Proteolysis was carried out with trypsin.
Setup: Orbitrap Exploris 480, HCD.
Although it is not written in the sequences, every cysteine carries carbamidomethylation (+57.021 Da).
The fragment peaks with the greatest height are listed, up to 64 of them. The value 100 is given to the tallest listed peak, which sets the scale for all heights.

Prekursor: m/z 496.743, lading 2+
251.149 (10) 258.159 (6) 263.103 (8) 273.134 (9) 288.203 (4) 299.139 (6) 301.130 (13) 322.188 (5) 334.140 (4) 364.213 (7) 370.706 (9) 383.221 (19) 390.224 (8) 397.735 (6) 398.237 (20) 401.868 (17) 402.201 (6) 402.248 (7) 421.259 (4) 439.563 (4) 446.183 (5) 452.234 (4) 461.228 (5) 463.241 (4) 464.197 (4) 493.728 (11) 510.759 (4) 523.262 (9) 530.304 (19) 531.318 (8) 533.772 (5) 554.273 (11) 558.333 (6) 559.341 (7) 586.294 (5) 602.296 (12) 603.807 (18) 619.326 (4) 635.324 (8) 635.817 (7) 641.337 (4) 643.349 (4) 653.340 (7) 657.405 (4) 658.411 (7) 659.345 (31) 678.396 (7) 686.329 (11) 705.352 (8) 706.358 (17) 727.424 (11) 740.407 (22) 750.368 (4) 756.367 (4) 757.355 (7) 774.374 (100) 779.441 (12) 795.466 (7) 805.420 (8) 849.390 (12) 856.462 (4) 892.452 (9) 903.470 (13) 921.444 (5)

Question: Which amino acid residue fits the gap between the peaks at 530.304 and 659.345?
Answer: Observed 129.041, residue mass 129.043, matched to glutamate (E).

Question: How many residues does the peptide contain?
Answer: A total of 8 residues.

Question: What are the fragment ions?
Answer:
y(2) 288.203
b(3) 334.140
y(3) 402.248
y(7)++ 461.228
y(4) 530.304
y(5)-H2O 641.337
y(5) 659.345
y(6)-H2O 756.367
y(6) 774.374
y(7) 921.444

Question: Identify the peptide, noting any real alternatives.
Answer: AFDEQNIR
Confidence in the match: 99%
Looks chimeric with: VAIHYYPPRGDAK, charge 3, m/z 496.27; its peaks: b(4) 421.259, y(6) 643.349, y(7) 740.407, y(8) 903.470